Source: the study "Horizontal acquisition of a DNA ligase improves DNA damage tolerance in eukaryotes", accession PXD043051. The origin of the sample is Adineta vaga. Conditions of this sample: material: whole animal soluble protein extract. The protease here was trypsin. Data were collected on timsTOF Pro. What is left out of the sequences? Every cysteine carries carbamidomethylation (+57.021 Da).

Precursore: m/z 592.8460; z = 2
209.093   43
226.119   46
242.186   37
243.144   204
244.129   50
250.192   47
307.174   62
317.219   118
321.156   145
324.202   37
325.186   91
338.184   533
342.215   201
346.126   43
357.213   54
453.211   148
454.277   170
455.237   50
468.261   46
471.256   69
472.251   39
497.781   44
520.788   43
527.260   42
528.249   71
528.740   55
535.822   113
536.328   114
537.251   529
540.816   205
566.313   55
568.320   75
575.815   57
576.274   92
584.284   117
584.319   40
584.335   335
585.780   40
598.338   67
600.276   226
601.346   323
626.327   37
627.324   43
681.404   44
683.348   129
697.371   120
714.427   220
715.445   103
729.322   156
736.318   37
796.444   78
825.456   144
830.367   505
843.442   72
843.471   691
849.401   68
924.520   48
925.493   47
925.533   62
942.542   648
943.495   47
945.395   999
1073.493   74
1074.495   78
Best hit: NKVEIFHGLK (99%)
Chemical formula: C55H89N15O14; Theoretical neutral mass: 1183.6713 Da; Precursor error: +5.1 ppm; Share of listed intensity explained: 41%; Cleavages seen: 8 of 9; Observed mass: 1183.677 Da; Order not fixed by the main ion series: L9-K10
Fragment ions:
226.119	b2-17
242.186	y2-18
243.144	b2
317.219	y3
324.202	b3-18
325.186	b3-17
342.215	b3
357.213	KVE internal
454.277	y4
455.237	IFHG internal
471.256	b4
527.260	EIFH internal
535.822	y9^2+
536.328	y9^2+ 13C
584.319	y5-17
584.335	b5
601.346	y5
714.427	y6
825.456	y7-18
843.471	y7
924.520	y8-18
925.493	b8
942.542	y8